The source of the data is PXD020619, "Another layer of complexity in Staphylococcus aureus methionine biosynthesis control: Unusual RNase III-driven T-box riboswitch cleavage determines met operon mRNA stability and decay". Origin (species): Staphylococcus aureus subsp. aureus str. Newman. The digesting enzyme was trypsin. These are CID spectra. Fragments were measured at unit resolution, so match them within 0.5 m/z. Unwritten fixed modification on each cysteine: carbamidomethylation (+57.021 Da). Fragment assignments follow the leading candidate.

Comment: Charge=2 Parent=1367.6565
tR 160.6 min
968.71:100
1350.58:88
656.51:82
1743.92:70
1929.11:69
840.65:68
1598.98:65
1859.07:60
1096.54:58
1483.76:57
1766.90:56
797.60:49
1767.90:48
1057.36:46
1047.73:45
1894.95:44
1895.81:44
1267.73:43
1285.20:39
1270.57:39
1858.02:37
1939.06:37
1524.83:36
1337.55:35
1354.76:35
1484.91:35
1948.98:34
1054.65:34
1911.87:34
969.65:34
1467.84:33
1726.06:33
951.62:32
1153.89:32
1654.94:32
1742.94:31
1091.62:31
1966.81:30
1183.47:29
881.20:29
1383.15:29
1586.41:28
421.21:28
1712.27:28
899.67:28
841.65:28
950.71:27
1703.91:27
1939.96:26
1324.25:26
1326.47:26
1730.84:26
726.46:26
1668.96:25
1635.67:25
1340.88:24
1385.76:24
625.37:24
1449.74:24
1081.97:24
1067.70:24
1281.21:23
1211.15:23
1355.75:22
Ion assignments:
| m/z | ion |
|---|---|
| 656.51 | y6 |
| 840.65 | y8 |
| 968.71 | y9 |
| 1267.73 | y12 |
| 1354.76 | y13 |
| 1483.76 | y14 |
| 1598.98 | y15 |
| 1742.94 | y17 |
| 1858.02 | y18 |
| 1929.11 | y19 |
| 1153.89 | y22²⁺ |
| 1467.84 | b14 |
| 1766.90 | b17 |
| 1894.95 | b18 |
| 950.71 | y9-H2O |
| 1668.96 | y16-NH3 |
| 625.37 | b6-H2O |
| 1449.74 | b14-H2O |
| 1635.67 | b16-H2O |
| 1948.98 | b19-NH3 |
| 841.65 | y8 iso1 |
| 969.65 | y9 iso1 |
| 1355.75 | y13 iso1 |
| 1484.91 | y14 iso1 |
| 1767.90 | b17 iso1 |
| 1895.81 | b18 iso1 |
Candidate peptides:
#1 DAEITIYADGSDESDAIQAISDVLSK[+8.0142] (fairly high, 90%)
Modified residues: a heavy SILAC label on K26
Elemental formula: C109[13C]6H184N26[15N]2O48
Matched intensity: 46%
Measured neutral mass: 2733.298 Da
Order not shown by the fragments: D1-I4, T5-Y7, G10-S11, D15-I17, A19-I20, S21-K26